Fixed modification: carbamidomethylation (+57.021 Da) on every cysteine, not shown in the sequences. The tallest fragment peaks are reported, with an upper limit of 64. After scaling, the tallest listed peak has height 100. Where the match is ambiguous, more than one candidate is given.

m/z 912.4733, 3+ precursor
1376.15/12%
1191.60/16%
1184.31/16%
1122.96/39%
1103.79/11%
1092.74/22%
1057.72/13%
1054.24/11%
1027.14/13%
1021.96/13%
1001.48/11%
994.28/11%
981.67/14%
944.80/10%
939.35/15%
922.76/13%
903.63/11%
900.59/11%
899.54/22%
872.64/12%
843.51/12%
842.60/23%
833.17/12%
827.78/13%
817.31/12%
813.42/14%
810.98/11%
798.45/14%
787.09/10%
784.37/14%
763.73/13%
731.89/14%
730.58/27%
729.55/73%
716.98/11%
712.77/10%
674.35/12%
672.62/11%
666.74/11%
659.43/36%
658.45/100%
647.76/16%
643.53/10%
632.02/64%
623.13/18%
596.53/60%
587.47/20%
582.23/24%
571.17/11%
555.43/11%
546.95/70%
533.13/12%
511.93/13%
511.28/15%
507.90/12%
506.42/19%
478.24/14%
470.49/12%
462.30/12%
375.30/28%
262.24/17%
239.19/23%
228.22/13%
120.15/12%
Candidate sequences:
1. THPAVPGDFVAVAISDTGTGIAPADLSR, probability 0.99
Modified residues: none; Chemical formula: C120H191N33O40; Calculated mass: 2734.3926 Da; Share of listed intensity explained: 53%; Measured neutral mass: 2734.398 Da
Fragment ions: 262.24 y2 | 375.30 y3 | 658.45 y6 | 729.55 y7 | 842.60 y8 | 899.54 y9 | 1057.72 y11 | 239.19 b2 | 506.42 b5 | 511.28 b10++ | 1092.74 b11 | 546.95 b11++ | 596.53 b12++ | 632.02 b13++ | 731.89 b15++ | 120.15 imm. F | 659.43 y6 isotope | 730.58 y7 isotope | 843.51 y8 isotope | 900.59 y9 isotope

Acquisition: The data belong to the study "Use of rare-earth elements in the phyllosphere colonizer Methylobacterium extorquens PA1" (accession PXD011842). Sample species: Methylorubrum extorquens PA1. Sample details: strain: PA1; material: bacterial cells. Peptides were generated by digestion with trypsin. These are HCD spectra acquired on Orbitrap Fusion. Fragment masses are of low resolution, good to about 0.5 m/z.